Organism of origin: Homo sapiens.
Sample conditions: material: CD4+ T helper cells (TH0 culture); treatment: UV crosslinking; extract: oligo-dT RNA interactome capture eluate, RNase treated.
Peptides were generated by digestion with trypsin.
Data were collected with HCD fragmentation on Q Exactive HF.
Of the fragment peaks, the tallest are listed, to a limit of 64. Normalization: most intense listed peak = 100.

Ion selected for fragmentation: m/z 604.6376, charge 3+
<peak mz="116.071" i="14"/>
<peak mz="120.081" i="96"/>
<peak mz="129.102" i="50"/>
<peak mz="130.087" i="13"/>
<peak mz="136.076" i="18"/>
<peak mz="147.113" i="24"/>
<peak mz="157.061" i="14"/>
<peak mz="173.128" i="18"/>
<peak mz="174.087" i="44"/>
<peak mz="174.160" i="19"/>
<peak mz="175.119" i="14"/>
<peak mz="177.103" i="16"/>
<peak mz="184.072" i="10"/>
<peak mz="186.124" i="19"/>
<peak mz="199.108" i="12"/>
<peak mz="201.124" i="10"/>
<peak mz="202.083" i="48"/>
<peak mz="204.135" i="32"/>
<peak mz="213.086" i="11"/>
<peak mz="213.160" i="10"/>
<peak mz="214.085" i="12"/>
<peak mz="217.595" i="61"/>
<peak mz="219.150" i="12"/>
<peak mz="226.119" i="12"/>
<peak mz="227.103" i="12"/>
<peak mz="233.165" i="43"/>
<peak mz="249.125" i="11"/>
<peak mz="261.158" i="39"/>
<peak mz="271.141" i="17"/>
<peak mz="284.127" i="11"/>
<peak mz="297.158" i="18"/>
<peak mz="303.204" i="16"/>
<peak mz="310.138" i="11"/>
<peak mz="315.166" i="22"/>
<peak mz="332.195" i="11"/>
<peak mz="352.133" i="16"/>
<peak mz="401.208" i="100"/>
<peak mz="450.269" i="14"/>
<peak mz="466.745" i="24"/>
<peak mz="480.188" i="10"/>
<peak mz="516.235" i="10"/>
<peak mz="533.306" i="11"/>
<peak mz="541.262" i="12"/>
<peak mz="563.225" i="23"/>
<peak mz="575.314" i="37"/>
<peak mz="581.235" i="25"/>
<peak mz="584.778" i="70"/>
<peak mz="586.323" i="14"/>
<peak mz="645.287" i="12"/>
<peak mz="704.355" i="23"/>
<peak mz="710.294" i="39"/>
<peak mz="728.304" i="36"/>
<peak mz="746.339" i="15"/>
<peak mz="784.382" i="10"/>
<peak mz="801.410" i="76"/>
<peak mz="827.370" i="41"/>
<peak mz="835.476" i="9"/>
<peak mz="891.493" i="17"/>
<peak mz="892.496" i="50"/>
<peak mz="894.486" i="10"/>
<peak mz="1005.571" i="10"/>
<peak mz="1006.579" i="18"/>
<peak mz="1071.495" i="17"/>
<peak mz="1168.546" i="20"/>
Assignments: 401.21 y(8)++, 120.08 imm. F, 801.41 y(8)+, 129.10 y(1)-H2O+, 827.37 b(6)+, 710.29 b(5)-H2O+, 261.16 y(2)+, 575.31 y(6)+, 728.30 b(5)+, 581.24 b(4)+, 147.11 y(1)+, 563.23 b(4)-H2O+, 704.36 y(7)+, 315.17 y(3)-NH3+, 352.13 b(2)+, 177.10 a(1)+, 130.09 y(1)-NH3+, 199.11 PE-CO internal, 541.26 PEGSVA internal, 227.10 PE internal, 249.13 TF internal, 332.20 y(3)+, 480.19 b(3)+, 213.16 VL internal, 784.38 y(8)-NH3+
Leading candidate: [Carbamidomethyl]-FM[Oxidation]QTFVLAPEGSVANK
Probability correct: 90%
Lower-ranked matches: nothing close
Formula: C81H126N20O25S
Monoisotopic mass: 1810.8924 Da
Mass error: -0.8 ppm
Intensity explained: 49%
Bond coverage: 11 of 15
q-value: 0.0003
Source protein: Ras GTPase-activating protein-binding protein 1 (G3BP1, Q13283)
Protein's organism: Homo sapiens
Order taken from the database: F1-M2, L7-A8, G11-V13